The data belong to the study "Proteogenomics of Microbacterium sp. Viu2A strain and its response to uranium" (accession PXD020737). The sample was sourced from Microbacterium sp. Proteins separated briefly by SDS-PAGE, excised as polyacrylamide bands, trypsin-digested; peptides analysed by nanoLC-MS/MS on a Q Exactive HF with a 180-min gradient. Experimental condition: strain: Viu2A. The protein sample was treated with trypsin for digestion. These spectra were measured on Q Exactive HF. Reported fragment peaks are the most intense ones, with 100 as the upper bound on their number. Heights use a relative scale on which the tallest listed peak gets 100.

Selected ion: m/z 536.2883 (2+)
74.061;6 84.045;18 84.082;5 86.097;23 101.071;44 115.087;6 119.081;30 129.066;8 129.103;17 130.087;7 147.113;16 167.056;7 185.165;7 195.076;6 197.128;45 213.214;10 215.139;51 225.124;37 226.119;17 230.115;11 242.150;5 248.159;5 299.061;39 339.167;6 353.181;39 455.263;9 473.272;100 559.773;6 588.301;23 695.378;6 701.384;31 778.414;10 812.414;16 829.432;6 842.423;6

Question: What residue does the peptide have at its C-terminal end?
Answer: It is lysine (K).

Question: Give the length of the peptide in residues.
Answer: The peptide has 9 residues.

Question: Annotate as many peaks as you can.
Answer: 74.061 [Imm-T], 84.045 [Imm-E-H2O], 84.082 [Imm-K-NH3], 86.097 [Imm-L/I], 101.071 [Imm-Q], 129.103 [y1-H2O], 130.087 [y1-NH3], 147.113 [y1], 215.139 [a2], 225.124 [b2-H2O], 226.119 [internal PQ], 230.115 [internal QT], 242.150 [internal LQ], 248.159 [y2], 353.181 [b3-H2O], 455.263 [y4-H2O], 473.272 [y4], 588.301 [y5], 701.384 [y6], 812.414 [y7-NH3]

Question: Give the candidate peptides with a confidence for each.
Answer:
* ELQLDPQTK - 99%